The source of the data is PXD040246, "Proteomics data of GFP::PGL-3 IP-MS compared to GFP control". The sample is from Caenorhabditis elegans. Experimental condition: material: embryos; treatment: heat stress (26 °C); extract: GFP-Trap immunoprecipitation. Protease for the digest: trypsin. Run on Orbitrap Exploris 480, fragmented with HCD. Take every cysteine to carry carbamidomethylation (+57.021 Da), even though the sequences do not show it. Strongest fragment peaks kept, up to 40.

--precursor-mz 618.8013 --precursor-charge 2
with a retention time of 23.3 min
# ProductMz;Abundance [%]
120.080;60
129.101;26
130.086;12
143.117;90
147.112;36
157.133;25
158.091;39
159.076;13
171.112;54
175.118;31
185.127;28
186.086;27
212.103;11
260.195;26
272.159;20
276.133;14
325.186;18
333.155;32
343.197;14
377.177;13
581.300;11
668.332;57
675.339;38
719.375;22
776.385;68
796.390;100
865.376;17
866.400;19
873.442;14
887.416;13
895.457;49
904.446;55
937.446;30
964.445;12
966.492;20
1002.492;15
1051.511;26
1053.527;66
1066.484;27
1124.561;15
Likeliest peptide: AVEAM[Oxidation]CEAVLK
ID confidence: near certain, 98%
Modified residues: oxidation on M5
Molecular formula: C51H89N13O18S2
Monoisotopic mass: 1235.5890 Da
Error: -0.8 ppm
Share of listed intensity explained: 31%
Organism: Caenorhabditis elegans
Explained peaks: 143.12 is a2; 171.11 is b2; 147.11 is y1; 937.45 is y8; 1066.48 is y9; 129.10 is y1-H2O; 260.20 is y2; 719.38 is y6; 272.16 is a3; 866.40 is y7; 1002.49 is y9-CH4SO; 873.44 is y8-CH4SO; 130.09 is y1-NH3
Apparently also in the isolation window: NAFQTGQLSDR (2+), giving 175.12 is y1; 186.09 is b2; 333.16 is b3; 377.18 is y3; 675.34 is y6; 776.39 is y7; 904.45 is y8; 1051.51 is y9